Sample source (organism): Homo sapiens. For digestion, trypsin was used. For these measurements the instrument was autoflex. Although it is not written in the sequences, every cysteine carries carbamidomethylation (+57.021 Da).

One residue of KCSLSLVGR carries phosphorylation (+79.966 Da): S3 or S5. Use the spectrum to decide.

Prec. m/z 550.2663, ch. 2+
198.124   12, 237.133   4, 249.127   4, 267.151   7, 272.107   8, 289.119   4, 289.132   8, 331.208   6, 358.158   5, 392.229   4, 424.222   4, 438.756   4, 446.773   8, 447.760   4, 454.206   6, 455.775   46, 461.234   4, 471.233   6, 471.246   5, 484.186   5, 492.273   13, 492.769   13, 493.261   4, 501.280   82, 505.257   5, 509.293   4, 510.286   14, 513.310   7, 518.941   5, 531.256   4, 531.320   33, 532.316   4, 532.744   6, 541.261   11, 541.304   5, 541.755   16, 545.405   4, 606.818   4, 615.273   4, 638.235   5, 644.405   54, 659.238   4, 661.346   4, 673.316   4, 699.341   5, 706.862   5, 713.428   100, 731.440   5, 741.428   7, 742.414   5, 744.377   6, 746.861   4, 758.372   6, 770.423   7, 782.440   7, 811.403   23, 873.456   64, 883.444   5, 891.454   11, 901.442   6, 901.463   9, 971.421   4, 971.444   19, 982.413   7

The modification is located at S3, i.e. KCS[+79.9663]LSLVGR. Looking at y5 at 531.320 and y6 at 644.405, the match is with S3, not with S5.

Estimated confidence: very high
Annotation: 331.208 y3, 531.320 y5, 644.405 y6, 811.403 y7, 971.444 y8, 289.132 b2, 513.310 y5-H2O, 713.428 y7-H3PO4, 873.456 y8-H3PO4, 272.107 b2-NH3, 358.158 b3-H3PO4, 471.233 b4-H3PO4, 638.235 b5-H2O, 770.423 b7-H3PO4, 454.206 b8-H2O 2+, 501.280 precursor-H3PO4 2+, 541.261 precursor-H2O 2+, 541.755 precursor-NH3 2+